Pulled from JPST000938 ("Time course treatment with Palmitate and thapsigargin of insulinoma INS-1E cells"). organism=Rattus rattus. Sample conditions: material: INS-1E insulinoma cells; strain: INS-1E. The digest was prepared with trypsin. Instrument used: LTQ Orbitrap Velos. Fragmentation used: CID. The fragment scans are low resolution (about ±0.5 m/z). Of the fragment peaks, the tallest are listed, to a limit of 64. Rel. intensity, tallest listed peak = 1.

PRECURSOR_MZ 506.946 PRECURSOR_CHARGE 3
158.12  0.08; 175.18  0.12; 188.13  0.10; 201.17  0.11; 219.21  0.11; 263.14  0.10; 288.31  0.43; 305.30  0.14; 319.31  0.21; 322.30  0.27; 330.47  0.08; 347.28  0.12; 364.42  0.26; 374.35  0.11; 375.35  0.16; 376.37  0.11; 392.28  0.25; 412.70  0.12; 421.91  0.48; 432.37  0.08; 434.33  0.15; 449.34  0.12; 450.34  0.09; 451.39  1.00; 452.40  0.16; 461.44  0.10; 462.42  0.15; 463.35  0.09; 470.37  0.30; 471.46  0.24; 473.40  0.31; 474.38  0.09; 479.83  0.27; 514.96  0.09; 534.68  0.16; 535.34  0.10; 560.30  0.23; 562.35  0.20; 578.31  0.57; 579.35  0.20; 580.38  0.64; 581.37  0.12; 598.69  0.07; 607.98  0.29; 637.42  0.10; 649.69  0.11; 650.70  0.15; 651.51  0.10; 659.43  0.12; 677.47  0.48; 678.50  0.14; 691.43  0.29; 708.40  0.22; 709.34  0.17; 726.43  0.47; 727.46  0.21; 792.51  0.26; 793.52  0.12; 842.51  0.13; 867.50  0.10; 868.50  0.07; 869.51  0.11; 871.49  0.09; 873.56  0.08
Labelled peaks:
mz,ion
330.47,b4-H2O++
364.42,y3++ or a1+
392.28,b1+
421.91,y4++
434.33,y1-NH3+
451.39,y1+
452.40,y1+ M+1
461.44,b6-H2O++
470.37,b6++
473.40,b2-H2O+
474.38,b2-H2O+ M+1
514.96,y6++
562.35,y2-H2O+
578.31,b3+
579.35,b3+ M+1
580.38,y2+
581.37,y2+ M+1
659.43,b4-H2O+
677.47,b4+
678.50,b4+ M+1
727.46,y3+
792.51,b5+
793.52,b5+ M+1
842.51,y4+
Candidates:
* (+304.21)-SVSVDM(+15.99)EK(+304.21) [almost certain, 99%]
Modified residues: an iTRAQ 8-plex tag on the N-terminus, oxidation on M6 and an iTRAQ 8-plex tag on K8 | Elemental formula: C50[13C]14H111N15[15N]2O22S | Monoisotopic mass: 1517.8221 Da | Intensity explained: 51% | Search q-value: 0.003 | Precursor neutral mass: 1517.816 Da